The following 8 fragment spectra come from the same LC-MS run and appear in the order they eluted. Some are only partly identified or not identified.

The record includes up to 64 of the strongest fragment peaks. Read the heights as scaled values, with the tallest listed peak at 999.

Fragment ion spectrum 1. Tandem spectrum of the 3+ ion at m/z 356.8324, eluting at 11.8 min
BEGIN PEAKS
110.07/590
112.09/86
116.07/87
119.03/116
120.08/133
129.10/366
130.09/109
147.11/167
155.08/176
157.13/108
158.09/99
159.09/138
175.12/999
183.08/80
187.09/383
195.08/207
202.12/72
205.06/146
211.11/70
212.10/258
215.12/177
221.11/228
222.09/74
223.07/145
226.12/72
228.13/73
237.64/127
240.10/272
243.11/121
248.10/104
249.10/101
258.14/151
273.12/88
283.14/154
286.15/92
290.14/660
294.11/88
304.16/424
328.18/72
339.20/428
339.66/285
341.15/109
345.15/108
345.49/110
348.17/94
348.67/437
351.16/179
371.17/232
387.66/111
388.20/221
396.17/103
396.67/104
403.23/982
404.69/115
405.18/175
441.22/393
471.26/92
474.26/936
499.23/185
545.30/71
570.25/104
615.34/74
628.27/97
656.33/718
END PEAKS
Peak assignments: 110.07: Imm-H, 112.09: Imm-R-NH3, 158.09: y1-NH3, 175.12: y1, 221.11: y3 2+, 243.11: b2-H2O, 286.15: y2-H2O, 304.16: y2, 351.16: p-NH3 3+, 371.17: b3-H2O, 396.17: y6-NH3 2+, 404.69: y6 2+, 441.22: y3, 499.23: b4-H2O, 628.27: b5
Proposed peptides:
1. M(ox)IQQE(-h2o)HER	0.75

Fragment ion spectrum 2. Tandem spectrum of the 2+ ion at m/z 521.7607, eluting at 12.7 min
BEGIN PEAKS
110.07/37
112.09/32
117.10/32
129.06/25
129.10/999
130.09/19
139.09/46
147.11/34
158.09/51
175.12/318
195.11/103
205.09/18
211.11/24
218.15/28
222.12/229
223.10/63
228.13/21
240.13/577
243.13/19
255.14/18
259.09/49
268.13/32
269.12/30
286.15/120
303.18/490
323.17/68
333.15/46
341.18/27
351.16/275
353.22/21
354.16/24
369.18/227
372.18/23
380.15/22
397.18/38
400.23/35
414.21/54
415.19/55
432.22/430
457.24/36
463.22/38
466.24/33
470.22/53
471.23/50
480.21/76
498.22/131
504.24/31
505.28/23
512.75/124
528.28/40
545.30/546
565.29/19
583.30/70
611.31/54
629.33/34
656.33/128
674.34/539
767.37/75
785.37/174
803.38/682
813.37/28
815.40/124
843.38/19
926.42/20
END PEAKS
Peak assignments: 112.09: Imm-R-NH3, 158.09: y1-NH3, 175.12: y1, 222.12: b2-H2O, 223.10: b2-NH3, 240.13: b2, 243.13: internal-EL, 259.09: internal-EE, 286.15: y2-NH3, 303.18: y2, 341.18: a3, 351.16: b3-H2O, 354.16: internal-EEL-H2O, 369.18: b3, 372.18: internal-EEL, 414.21: y3-H2O, 415.19: y3-NH3, 432.22: y3, 466.24: y7 2+, 470.22: a4, 480.21: b4-H2O, 498.22: b4, 512.75: p-H2O 2+, 528.28: y4-NH3, 545.30: y4, 583.30: a5, 611.31: b5, 656.33: y5-H2O, 674.34: y5, 785.37: y6-H2O, 803.38: y6
Proposed peptides:
1. (pyro)-EKEELEQR	0.75

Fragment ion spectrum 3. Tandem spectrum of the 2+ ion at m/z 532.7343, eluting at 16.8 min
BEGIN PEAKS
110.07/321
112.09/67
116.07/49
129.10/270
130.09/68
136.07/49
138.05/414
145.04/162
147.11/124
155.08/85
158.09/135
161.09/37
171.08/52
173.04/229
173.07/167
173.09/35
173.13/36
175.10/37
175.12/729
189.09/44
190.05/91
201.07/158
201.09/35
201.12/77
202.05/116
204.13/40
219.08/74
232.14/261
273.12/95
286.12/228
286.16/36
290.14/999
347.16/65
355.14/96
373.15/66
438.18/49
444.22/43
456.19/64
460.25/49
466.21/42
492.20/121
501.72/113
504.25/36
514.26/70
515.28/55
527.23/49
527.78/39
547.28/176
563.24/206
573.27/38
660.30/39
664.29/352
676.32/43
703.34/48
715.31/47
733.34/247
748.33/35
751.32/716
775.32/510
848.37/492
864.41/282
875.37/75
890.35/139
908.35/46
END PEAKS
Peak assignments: -
Proposed peptides: unknown

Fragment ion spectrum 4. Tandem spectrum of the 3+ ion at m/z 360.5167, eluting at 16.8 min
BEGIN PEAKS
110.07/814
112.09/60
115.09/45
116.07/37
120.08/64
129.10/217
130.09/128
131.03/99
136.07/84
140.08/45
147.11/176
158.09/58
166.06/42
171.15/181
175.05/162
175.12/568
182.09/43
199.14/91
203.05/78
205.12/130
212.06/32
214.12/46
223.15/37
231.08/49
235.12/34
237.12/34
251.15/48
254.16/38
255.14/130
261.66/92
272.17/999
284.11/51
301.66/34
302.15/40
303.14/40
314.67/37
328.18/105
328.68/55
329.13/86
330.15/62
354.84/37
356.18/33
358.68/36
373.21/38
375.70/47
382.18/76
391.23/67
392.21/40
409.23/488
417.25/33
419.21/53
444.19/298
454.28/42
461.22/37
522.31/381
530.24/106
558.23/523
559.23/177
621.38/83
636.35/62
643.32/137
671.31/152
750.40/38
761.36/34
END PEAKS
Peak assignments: 110.07: Imm-H, 112.09: Imm-R-NH3, 158.09: y1-NH3, 175.12: y1, 205.12: y3 2+, 214.12: internal-VN, 223.15: internal-LH-CO, 231.08: b2, 235.12: internal-HP, 251.15: internal-LH, 254.16: y2-H2O, 255.14: y2-NH3, 261.66: y4 2+, 272.17: y2, 302.15: a3, 330.15: b3, 354.84: p-NH3 3+, 375.70: y6 2+, 392.21: y3-NH3, 409.23: y3, 444.19: b4, 522.31: y4, 530.24: a5, 558.23: b5, 636.35: y5, 643.32: a6, 671.31: b6, 750.40: y6
Proposed peptides:
1. M(ox)T(-h2o)VNNLHPR	0.90

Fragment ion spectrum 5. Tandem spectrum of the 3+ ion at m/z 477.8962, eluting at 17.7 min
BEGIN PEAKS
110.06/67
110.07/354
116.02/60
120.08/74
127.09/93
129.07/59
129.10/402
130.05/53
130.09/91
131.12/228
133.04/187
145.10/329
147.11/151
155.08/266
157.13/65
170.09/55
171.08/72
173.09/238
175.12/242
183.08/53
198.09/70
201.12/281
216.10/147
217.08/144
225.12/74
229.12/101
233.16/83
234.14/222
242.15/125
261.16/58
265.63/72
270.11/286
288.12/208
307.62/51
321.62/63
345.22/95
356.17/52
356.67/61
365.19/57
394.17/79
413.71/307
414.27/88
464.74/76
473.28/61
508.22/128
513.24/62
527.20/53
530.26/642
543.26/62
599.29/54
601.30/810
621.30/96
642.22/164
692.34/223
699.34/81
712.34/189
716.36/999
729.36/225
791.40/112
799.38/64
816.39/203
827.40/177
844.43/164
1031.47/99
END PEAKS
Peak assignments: 145.10: a2, 155.08: b2-H2O, 173.09: b2, 175.12: y1, 198.09: internal-GGT-H2O, 216.10: internal-GGT, 265.63: y5 2+, 270.11: b3-H2O, 288.12: b3, 356.17: y7-H2O 2+, 356.67: y7-NH3 2+, 365.19: y7 2+, 513.24: y5-NH3, 530.26: y5, 601.30: y6, 621.30: y13-H2O 2+, 712.34: y7-NH3, 729.36: y7, 799.38: y8-NH3, 816.39: y8, 1031.47: y11
Proposed peptides:
1. ATDLGGTSQAGT(-h2o)SQR	0.50
2. ATDLGGTSQAGTS(-h2o)QR	0.40

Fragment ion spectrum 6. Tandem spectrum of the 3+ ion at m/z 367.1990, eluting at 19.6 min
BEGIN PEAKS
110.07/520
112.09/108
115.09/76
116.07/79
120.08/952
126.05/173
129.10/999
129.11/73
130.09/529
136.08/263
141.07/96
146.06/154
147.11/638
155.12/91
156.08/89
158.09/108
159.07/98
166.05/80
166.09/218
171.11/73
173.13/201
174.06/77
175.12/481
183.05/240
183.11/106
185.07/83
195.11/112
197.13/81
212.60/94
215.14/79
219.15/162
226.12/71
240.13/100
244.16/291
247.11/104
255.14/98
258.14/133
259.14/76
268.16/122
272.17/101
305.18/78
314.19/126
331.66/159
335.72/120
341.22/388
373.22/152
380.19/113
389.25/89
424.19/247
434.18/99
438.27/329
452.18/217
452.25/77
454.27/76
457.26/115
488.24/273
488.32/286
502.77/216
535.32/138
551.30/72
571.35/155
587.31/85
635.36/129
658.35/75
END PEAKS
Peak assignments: 110.07: Imm-H, 129.10: y1-H2O, 130.09: y1-NH3, 141.07: b2-H2O, 147.11: y1, 159.07: b2, 171.11: y3 2+, 244.16: y2, 268.16: y5 2+, 331.66: b7 2+, 341.22: y3, 380.19: b8 2+, 434.18: b5-H2O, 438.27: y4, 535.32: y5
Proposed peptides:
1. GTS(-h2o)SHLPPPPK	0.40
2. GTSS(-h2o)HLPPPPK	0.40
3. GT(-h2o)SSHLPPPPK	0.10

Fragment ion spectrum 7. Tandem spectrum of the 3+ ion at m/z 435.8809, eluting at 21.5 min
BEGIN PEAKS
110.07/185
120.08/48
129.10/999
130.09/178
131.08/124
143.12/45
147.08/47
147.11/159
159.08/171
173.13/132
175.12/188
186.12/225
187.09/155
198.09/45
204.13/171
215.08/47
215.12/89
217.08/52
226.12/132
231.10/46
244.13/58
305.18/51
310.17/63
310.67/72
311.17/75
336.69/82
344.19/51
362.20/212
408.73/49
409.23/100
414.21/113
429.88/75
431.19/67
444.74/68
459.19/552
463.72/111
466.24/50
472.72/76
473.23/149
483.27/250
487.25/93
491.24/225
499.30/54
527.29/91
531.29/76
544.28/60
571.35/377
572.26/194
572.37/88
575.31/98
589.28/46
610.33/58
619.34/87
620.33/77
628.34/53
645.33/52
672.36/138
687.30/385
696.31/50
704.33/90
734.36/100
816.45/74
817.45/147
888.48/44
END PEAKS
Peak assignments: 129.10: y1-H2O, 130.09: y1-NH3, 147.11: y1, 186.12: y2-H2O, 204.13: y2, 305.18: y3, 310.17: y6 2+, 344.19: y4-H2O, 362.20: y4, 429.88: p-H2O 3+, 431.19: a4, 459.19: b4, 463.72: b8-H2O 2+, 472.72: b8 2+, 473.23: y5-H2O, 491.24: y5, 619.34: y6, 687.30: b6, 734.36: y7
Proposed peptides:
1. M(ox)IS(-h2o)EIDKEGTGK	0.45
2. M(ox)ISE(-h2o)IDKEGTGK	0.35
3. M(ox)ISEID(-h2o)KEGTGK	0.05

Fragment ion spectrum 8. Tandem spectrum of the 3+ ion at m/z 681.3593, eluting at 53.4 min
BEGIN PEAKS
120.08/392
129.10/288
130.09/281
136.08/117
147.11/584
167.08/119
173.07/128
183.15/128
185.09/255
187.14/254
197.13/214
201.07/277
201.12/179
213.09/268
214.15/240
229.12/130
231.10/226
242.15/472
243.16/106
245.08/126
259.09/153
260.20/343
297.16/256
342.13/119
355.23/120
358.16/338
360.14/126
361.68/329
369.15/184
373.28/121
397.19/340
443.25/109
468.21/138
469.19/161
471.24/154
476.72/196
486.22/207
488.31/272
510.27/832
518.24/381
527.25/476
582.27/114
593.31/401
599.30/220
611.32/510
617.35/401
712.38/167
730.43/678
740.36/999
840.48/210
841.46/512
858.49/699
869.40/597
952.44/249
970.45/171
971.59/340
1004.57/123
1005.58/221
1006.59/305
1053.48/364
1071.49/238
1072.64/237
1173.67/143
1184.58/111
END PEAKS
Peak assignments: 129.10: y1-H2O, 130.09: y1-NH3, 147.11: y1, 185.09: internal-T(-h2o)E-CO, 187.14: y3 2+, 197.13: internal-PV, 201.07: b2-H2O, 201.12: internal-DI-CO, 213.09: internal-T(-h2o)E, 214.15: internal-LQ-CO, 229.12: internal-DI, 231.10: internal-ET, 242.15: internal-LQ, 245.08: internal-ED, 259.09: internal-EE, 260.20: y2, 342.13: internal-T(-h2o)EE, 355.23: internal-LQL, 358.16: internal-LED, 360.14: internal-EET, 373.28: y3, 397.19: b4-H2O, 471.24: internal-LEDI, 486.22: internal-QLED, 488.31: y4, 510.27: b5-H2O, 593.31: b6-H2O, 611.32: b6, 617.35: y5, 730.43: y6, 740.36: b7, 840.48: y7-H2O, 841.46: y7-NH3, 858.49: y7, 869.40: b8, 952.44: b9-H2O, 970.45: b9, 1053.48: b10-H2O, 1071.49: b10, 1173.67: y10, 1184.58: b11
Proposed peptides:
1. M(ox)APVIT(-h2o)EETTLQLEDIIK	0.25

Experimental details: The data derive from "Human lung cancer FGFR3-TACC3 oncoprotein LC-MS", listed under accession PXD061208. The sample under study is from Homo sapiens. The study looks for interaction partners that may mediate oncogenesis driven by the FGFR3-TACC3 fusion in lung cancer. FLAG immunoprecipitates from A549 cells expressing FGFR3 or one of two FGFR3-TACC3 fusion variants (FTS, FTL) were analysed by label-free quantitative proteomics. Recorded for this sample: strain: A549; material: cell lysate immunoprecipitate; genotype: FGFR3 overexpression; extract: anti-FLAG immunoprecipitation. Digested with trypsin. How were the spectra acquired? On Orbitrap Exploris 480, using HCD.